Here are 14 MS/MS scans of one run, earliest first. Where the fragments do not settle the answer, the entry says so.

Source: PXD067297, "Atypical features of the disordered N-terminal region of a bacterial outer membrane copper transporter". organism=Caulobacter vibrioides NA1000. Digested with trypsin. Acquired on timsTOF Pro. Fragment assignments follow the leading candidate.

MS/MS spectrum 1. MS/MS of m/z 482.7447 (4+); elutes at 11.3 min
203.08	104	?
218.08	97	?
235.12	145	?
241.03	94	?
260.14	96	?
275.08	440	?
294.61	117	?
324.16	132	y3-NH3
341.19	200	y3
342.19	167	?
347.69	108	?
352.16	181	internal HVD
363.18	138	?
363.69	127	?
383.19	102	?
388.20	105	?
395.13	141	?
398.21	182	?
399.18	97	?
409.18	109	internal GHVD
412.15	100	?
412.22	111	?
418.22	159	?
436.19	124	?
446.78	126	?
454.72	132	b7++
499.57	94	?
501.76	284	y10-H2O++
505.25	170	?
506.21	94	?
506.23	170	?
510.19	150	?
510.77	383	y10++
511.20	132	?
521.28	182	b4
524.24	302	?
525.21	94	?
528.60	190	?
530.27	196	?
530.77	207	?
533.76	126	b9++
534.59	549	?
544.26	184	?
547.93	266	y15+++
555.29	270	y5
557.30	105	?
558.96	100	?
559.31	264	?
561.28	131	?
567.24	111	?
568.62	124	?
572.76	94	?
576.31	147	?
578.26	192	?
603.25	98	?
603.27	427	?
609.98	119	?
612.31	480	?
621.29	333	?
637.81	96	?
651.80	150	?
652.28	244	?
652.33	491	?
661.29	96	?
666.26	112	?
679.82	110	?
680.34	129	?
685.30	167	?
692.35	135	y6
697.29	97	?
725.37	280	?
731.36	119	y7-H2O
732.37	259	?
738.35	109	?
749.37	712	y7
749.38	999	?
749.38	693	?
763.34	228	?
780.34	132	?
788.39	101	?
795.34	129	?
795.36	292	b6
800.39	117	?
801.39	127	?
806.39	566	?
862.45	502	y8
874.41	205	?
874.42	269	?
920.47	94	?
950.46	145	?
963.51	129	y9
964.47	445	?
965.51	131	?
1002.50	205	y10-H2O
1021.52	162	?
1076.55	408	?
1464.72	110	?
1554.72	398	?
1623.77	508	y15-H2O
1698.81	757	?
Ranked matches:
* TK[Carbamidomethyl]PHC[Carbamidomethyl]NIGTIGHVDHGK | 35%
* TKPH[Carbamidomethyl]C[Carbamidomethyl]NIGTIGHVDHGK | 35%
* [Carbamidomethyl]-TKPHC[Carbamidomethyl]NIGTIGHVDHGK | 5%
The doubt is over which residue is modified.
Precursor neutral mass: 1926.950 Da

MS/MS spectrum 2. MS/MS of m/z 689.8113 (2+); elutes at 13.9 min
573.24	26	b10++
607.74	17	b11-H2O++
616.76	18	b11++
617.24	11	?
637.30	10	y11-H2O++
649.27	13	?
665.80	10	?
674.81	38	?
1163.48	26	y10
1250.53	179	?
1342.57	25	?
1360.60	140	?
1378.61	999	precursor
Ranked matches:
* SKAEAESLYQSK, carrying a calcium ion in place of two protons (+37.947 Da) at an undetermined site | 40%
Precursor neutral mass: 1377.608 Da

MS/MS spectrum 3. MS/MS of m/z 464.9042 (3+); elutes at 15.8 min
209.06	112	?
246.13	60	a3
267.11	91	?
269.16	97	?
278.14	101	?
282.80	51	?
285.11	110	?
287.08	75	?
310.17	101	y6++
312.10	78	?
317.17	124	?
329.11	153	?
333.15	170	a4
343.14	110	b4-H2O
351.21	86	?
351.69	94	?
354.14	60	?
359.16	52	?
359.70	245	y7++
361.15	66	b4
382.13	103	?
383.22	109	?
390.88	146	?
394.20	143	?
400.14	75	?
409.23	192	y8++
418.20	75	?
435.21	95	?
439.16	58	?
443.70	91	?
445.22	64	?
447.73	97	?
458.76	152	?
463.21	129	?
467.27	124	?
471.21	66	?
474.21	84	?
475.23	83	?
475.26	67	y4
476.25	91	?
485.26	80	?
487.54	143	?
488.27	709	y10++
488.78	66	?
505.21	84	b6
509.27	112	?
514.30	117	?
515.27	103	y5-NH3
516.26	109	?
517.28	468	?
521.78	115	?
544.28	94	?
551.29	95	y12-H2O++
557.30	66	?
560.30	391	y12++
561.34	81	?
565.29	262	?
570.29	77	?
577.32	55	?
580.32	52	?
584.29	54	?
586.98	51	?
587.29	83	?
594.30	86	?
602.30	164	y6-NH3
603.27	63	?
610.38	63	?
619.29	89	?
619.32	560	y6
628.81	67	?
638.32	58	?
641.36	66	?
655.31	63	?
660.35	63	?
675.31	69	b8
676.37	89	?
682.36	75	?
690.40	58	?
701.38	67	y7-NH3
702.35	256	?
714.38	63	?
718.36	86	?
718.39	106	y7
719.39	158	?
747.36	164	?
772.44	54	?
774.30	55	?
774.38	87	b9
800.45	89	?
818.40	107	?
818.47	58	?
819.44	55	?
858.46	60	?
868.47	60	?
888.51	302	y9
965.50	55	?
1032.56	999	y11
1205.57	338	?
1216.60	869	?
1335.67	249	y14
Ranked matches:
* GFS[Dehydrated]SGSAVVSGGSRR | 75%
* GFSS[Dehydrated]GSAVVSGGSRR | 15%
The doubt is over which residue is modified.
Protein's organism: Homo sapiens
Precursor neutral mass: 1391.691 Da

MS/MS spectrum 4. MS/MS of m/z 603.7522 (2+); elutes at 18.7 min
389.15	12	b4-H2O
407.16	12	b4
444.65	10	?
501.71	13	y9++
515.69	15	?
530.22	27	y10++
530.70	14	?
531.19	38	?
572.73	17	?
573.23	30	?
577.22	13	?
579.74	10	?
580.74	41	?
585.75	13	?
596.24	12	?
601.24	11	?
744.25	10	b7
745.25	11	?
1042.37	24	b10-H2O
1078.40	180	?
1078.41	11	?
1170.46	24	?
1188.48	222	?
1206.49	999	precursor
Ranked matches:
* FGSDLDASTQK with a calcium ion in place of two protons (+37.947 Da) (unlocalised) | 40%
Precursor neutral mass: 1205.490 Da

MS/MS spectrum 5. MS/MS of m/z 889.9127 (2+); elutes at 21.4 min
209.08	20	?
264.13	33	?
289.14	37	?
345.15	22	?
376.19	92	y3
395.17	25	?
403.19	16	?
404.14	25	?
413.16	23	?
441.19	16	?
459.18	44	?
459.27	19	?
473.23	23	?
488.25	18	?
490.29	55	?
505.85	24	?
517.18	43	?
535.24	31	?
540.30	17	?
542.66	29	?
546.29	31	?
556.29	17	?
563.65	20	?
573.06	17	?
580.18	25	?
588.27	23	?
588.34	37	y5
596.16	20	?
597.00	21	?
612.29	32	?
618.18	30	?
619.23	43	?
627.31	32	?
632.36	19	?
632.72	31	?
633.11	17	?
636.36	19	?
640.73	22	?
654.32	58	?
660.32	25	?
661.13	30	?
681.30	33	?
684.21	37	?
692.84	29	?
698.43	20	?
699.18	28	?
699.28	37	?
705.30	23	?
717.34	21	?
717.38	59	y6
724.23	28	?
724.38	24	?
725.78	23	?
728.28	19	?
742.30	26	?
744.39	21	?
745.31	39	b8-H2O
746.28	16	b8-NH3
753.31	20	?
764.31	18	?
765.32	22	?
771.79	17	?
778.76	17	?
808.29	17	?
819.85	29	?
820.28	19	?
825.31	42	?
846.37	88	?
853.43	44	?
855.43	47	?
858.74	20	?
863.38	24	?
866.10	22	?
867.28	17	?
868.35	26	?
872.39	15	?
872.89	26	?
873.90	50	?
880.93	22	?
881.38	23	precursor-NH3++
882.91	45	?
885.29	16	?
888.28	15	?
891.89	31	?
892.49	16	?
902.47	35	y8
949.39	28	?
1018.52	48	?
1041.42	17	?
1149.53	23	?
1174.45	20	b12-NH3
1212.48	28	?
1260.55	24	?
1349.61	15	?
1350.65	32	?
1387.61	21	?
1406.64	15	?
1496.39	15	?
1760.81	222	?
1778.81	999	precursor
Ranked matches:
* GSGTQSNMNANEVISNR | 35%
Precursor neutral mass: 1777.811 Da

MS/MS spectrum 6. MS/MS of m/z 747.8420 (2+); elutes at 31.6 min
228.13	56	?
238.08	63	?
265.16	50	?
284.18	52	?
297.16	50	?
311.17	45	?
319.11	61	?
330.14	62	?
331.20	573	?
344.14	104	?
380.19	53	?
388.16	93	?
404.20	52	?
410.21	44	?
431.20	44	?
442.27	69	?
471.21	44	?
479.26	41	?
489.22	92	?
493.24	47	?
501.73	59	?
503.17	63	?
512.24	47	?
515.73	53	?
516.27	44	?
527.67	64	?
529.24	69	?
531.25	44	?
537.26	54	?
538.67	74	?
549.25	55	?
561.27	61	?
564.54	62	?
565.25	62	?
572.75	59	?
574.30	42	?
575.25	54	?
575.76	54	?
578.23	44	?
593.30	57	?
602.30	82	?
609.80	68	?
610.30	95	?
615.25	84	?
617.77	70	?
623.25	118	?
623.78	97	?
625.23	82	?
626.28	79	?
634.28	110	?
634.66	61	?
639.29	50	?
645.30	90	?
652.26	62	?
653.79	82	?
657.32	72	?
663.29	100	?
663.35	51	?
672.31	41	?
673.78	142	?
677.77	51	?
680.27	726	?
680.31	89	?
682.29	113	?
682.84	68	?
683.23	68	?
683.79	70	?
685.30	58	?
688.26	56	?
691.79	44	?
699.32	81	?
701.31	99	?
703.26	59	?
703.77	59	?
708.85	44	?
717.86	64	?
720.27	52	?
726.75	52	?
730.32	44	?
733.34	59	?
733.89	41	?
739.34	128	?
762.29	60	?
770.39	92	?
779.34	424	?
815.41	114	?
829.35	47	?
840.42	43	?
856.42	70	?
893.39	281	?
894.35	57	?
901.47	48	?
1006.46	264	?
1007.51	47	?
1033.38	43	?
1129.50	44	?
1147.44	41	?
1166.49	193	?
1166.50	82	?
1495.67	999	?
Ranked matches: no peptide assigned
Precursor neutral mass: 1493.669 Da

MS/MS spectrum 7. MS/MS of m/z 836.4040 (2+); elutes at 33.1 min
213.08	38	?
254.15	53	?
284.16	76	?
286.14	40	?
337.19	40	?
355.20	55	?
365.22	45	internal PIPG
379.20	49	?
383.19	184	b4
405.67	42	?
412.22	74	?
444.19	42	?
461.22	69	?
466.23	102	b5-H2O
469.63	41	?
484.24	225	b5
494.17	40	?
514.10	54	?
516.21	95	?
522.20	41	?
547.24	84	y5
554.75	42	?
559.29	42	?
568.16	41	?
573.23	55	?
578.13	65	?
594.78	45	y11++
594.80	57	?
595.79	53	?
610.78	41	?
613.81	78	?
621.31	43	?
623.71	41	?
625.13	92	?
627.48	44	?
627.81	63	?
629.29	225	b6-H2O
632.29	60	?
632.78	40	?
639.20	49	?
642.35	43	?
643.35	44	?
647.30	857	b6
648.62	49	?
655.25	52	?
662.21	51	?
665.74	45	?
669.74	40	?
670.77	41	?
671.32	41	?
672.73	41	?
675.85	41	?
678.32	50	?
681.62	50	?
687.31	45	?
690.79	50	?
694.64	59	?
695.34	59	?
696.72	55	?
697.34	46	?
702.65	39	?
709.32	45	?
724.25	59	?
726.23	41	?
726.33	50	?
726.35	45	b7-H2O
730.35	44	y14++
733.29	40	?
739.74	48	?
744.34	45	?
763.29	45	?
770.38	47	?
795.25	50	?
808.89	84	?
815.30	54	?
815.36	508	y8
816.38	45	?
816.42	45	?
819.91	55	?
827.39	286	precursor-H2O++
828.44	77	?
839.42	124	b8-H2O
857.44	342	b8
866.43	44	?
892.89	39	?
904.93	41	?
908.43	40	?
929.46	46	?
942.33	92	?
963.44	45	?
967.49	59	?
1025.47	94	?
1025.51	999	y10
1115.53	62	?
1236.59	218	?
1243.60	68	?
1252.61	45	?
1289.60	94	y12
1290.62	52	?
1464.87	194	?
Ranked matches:
* PDGITYPIPGNDDAAR | 85%
PTMs: none
Elemental formula: C72H110N20O26
Calculated mass: 1670.7900 Da
Backbone bonds with an ion: 6 of 15
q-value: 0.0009
Protein's organism: Caulobacter vibrioides
Precursor neutral mass: 1670.793 Da
Termini: one end was not made by the enzyme

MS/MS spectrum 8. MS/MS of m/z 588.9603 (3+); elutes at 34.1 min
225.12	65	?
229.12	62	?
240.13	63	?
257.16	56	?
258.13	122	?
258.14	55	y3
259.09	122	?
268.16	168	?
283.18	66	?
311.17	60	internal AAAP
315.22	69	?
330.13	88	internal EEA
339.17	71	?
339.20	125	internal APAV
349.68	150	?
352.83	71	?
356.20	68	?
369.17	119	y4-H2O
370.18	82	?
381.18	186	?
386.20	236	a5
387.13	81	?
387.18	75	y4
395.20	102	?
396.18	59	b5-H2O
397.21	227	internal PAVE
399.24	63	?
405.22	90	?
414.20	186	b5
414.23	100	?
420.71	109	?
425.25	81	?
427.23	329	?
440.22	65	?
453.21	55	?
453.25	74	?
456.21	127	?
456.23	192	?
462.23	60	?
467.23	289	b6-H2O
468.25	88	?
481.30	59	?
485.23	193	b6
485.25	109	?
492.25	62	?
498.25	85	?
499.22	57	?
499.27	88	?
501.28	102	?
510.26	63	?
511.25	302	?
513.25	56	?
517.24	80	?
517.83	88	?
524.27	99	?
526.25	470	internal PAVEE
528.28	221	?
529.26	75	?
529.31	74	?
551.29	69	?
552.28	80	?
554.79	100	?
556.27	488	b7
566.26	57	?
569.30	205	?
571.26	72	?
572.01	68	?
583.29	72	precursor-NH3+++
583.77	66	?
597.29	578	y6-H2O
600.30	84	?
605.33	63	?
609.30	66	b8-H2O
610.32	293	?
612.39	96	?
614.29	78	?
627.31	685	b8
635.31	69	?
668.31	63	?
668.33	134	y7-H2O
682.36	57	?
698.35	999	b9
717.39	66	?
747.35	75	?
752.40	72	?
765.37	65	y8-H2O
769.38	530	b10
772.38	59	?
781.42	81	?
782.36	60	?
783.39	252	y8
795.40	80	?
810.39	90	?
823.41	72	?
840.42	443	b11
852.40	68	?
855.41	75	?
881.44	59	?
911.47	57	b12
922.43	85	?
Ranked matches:
* AAAAEAAAAAAAAPAVEEAPA | 99%
PTMs: none
Elemental formula: C75H121N21O28
Calculated mass: 1763.8690 Da
Backbone bonds with an ion: 11 of 20
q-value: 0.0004
Protein's organism: Caulobacter vibrioides
Precursor neutral mass: 1763.859 Da
Termini: one end was not made by the enzyme

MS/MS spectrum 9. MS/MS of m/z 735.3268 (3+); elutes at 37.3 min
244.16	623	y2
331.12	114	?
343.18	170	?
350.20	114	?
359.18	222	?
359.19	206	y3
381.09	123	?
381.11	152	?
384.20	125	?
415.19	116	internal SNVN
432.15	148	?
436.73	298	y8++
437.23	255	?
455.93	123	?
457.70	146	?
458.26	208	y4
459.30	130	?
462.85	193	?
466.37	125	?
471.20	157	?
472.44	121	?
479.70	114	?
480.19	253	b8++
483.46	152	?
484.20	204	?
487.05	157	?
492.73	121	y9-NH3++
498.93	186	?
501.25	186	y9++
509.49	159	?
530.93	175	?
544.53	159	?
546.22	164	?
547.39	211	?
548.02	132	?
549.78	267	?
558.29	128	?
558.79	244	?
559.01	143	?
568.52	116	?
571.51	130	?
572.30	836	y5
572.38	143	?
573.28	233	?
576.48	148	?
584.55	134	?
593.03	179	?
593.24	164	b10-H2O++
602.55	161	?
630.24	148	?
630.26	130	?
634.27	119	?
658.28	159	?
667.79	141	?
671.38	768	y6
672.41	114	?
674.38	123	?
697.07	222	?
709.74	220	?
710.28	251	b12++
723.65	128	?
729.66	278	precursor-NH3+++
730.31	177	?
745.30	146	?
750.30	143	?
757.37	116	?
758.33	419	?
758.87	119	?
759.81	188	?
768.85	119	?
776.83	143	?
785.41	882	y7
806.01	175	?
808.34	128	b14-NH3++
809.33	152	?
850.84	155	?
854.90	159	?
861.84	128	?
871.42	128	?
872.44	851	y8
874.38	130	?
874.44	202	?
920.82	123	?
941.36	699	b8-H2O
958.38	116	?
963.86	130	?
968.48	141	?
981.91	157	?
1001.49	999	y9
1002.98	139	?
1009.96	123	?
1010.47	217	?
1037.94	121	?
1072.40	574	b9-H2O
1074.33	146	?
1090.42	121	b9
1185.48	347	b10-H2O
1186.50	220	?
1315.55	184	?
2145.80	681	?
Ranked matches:
* EGN[Deamidated]DLYHEMIESNVNVDPK | 90%
PTMs: deamidation on N3
Elemental formula: C93H142N24O36S
Calculated mass: 2202.9739 Da
Backbone bonds with an ion: 10 of 18
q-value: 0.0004
Protein's organism: Caulobacter vibrioides
Precursor neutral mass: 2202.959 Da

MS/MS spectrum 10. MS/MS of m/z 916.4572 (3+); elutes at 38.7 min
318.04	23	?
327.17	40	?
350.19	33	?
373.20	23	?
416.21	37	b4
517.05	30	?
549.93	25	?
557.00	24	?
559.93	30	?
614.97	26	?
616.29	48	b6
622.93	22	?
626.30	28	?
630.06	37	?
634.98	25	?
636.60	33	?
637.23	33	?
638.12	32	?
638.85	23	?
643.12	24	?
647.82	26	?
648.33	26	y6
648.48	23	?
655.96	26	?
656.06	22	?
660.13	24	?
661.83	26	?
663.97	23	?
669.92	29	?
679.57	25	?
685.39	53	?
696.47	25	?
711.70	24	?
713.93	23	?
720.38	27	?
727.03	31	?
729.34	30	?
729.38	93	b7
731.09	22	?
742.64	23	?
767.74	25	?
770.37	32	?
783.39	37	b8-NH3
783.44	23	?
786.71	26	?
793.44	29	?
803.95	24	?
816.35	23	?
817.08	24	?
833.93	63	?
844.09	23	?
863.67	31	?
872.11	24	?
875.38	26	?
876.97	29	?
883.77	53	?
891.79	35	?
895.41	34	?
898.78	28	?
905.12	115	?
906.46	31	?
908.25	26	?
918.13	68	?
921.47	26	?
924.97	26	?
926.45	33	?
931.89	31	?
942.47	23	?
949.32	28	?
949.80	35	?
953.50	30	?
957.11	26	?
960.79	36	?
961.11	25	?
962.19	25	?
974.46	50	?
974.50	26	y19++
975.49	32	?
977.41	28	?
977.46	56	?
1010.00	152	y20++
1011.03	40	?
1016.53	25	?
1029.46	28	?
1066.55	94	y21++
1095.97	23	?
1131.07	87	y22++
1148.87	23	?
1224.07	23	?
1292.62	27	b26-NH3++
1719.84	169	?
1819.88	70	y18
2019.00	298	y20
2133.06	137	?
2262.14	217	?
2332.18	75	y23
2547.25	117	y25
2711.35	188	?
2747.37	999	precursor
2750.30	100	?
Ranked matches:
* VTTNAEIAQVGTISAN[Deamidated]GDKEVGEMIAK | 45%
* VTTNAEIAQ[Deamidated]VGTISANGDKEVGEMIAK | 40%
The doubt is over which residue is modified.
Protein's organism: Caulobacter vibrioides
Precursor neutral mass: 2746.350 Da

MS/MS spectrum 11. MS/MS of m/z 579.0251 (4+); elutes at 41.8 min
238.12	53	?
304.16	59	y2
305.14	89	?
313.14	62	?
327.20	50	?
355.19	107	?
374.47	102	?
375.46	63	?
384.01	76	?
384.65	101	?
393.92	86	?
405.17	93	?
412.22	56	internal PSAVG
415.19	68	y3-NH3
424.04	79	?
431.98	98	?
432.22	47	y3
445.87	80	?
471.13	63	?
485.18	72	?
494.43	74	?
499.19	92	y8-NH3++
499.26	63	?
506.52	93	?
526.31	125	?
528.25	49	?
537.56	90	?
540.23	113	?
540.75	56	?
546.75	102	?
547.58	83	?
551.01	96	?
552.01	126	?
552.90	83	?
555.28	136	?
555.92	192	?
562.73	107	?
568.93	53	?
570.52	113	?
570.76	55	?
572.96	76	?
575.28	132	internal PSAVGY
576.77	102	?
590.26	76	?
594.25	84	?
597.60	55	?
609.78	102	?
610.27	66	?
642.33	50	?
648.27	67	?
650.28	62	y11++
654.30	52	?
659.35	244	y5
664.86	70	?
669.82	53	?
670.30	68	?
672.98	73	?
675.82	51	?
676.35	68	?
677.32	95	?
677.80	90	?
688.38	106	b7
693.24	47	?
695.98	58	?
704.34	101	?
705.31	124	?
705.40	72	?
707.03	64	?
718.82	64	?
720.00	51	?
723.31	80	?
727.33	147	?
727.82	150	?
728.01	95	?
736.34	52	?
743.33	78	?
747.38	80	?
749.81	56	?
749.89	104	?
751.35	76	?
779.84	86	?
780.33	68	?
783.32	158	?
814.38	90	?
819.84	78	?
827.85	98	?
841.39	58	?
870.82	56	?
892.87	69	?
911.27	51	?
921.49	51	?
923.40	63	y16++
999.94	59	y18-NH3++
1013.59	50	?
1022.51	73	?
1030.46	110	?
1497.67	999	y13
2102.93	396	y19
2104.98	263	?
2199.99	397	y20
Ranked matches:
* IPSAVGYQPTLATEMGNLQER plus a calcium ion in place of two protons (+37.947 Da), site not determined | 40%
Precursor neutral mass: 2312.071 Da

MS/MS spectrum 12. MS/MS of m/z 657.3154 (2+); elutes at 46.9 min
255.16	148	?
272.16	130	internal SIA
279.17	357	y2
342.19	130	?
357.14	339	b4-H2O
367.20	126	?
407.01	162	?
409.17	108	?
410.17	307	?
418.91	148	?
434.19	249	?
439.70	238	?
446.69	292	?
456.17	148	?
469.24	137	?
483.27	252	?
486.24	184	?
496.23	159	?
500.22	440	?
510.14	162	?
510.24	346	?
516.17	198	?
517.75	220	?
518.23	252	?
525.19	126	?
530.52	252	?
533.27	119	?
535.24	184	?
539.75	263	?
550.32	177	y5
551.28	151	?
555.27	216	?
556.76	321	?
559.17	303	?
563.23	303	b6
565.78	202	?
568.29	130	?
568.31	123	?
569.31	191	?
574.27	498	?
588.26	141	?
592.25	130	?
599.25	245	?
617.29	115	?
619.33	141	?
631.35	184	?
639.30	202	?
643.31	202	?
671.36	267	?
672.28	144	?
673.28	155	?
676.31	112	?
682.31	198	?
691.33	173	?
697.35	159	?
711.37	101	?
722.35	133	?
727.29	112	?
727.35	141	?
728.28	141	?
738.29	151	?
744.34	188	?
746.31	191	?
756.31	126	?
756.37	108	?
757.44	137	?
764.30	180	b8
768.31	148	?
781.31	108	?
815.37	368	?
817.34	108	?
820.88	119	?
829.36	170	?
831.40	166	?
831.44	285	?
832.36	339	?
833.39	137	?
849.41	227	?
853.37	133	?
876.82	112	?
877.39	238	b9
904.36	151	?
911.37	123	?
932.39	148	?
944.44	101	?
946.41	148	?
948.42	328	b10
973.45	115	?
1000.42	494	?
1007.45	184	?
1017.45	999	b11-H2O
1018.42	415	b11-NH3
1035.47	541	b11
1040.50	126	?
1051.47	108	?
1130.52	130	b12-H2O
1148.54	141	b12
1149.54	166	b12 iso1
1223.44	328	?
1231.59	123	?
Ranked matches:
* GESTSTNSIASIF | 99%
PTMs: none
Elemental formula: C55H88N14O23
Calculated mass: 1312.6147 Da
Backbone bonds with an ion: 6 of 12
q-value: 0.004
Protein's organism: Caulobacter vibrioides
Precursor neutral mass: 1312.616 Da
Termini: one end was not made by the enzyme

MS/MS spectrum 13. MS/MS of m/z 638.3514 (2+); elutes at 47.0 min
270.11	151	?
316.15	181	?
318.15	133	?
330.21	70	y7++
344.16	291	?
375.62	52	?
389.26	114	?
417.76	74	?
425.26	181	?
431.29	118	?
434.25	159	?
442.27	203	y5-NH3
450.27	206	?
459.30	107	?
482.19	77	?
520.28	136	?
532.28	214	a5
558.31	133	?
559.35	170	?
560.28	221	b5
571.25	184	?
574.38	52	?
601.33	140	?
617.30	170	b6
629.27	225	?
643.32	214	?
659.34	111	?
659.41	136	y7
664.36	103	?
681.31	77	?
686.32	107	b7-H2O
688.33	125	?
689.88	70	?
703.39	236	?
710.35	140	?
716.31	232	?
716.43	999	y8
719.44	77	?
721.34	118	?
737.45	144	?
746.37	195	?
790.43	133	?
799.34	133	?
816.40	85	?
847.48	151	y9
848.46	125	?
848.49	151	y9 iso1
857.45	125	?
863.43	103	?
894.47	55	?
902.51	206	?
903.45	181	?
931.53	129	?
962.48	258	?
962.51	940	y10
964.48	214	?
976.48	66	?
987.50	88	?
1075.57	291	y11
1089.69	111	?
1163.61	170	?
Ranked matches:
* LSLDMGSLIAGAK | 75%
Precursor neutral mass: 1274.688 Da

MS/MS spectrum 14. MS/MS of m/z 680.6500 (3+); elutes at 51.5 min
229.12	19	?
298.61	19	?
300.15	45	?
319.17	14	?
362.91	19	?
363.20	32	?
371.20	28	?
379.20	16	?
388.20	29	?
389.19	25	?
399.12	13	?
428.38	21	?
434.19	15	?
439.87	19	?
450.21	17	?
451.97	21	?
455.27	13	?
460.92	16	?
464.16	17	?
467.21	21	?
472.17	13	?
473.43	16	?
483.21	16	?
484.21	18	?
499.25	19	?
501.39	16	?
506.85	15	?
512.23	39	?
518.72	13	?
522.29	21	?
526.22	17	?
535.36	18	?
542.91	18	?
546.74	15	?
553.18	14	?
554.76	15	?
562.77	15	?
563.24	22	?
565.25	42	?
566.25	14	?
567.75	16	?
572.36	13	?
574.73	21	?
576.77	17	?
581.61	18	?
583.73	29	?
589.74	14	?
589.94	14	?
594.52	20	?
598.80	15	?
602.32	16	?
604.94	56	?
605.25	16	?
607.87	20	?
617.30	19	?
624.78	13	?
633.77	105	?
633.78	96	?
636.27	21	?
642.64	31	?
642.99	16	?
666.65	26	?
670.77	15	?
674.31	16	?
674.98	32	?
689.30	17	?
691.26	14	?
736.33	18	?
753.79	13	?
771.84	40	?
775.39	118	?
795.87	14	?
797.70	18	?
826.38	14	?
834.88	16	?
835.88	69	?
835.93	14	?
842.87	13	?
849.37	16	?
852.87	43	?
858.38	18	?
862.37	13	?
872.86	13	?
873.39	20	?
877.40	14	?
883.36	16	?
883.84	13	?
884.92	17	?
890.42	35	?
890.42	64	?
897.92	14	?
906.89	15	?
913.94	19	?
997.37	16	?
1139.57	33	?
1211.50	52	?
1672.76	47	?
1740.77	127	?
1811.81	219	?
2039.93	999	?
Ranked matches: no confident match
Precursor neutral mass: 2038.928 Da